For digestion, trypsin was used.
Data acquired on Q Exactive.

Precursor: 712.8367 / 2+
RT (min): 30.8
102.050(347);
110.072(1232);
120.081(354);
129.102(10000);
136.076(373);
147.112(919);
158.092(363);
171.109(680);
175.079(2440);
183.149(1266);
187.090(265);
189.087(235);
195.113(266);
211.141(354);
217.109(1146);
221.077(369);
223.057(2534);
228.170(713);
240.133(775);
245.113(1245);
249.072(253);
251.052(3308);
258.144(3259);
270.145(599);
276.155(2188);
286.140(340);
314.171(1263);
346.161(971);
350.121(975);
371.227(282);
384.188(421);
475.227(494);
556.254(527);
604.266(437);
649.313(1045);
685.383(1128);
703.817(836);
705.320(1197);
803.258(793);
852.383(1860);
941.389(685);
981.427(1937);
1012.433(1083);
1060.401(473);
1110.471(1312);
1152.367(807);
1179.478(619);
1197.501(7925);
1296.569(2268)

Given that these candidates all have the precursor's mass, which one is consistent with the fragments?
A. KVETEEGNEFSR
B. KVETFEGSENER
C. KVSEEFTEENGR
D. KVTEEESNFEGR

C. Looking at matched b and y ions, we get 3 for A, 4 for B, 9 for C and 3 for D.

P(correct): 99%
Assignments:
475.23 → y4
604.27 → y5
705.32 → y6
852.38 → y7
981.43 → y8
1110.47 → y9
1197.50 → y10
1296.57 → y11
228.17 → b2
158.09 → y1-17
120.08 → imm. F